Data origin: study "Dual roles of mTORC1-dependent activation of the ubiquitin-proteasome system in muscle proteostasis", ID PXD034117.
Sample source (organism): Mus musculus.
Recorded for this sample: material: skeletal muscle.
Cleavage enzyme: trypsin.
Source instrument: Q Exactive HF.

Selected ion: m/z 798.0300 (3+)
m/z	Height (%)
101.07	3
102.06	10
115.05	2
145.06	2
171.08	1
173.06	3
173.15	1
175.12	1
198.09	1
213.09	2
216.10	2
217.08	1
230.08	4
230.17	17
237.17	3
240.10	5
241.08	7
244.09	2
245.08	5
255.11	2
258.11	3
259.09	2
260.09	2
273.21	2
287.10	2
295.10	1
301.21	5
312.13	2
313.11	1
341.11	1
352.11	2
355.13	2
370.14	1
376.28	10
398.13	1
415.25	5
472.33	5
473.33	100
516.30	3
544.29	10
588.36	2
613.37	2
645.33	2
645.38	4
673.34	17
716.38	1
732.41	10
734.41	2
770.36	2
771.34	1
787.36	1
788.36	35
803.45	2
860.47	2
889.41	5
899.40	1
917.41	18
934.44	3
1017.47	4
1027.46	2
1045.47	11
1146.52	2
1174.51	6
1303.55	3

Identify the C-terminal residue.
K, that is, lysine.

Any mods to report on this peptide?
Yes: a TMT 6/10/11-plex tag on the N-terminus and a TMT 6/10/11-plex tag on K19.

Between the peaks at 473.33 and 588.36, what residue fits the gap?
Observed difference: 115.03. Matching residue: aspartate (D). Residue mass: 115.03.

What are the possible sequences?
[TMT6plex]-ANEEDEQEEGGDGASGDPK[TMT6plex]
Match probability: 90%

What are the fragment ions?
376.28 → y_1
473.33 → y_2
237.17 → y_2++
588.36 → y_3
645.38 → y_4
732.41 → y_5
803.45 → y_6
860.47 → y_7
301.21 → b_1
415.25 → b_2
544.29 → b_3
673.34 → b_4
788.36 → b_5
917.41 → b_6
1045.47 → b_7
1174.51 → b_8
1303.55 → b_9
770.36 → b_5-H2O
771.34 → b_5-NH3
899.40 → b_6-H2O
1027.46 → b_7-H2O
273.21 → a_1
516.30 → a_3
889.41 → a_6
1017.47 → a_7
1146.52 → a_8
115.05 → internal-GG
145.06 → internal-SG
173.06 → internal-GD
198.09 → internal-GAS-H2O
213.09 → internal-DP
216.10 → internal-GAS
217.08 → internal-ED-CO
230.08 → internal-GGD
240.10 → internal-EQ-H2O
241.08 → internal-EE-H2O
244.09 → internal-NE
245.08 → internal-ED
258.11 → internal-EQ
259.09 → internal-EE
260.09 → internal-SGD
287.10 → internal-GGDG
101.07 → Q immonium
102.06 → E immonium
230.17 → tag ion

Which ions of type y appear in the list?
y1, y2, y3, y4, y5, y6 and y7.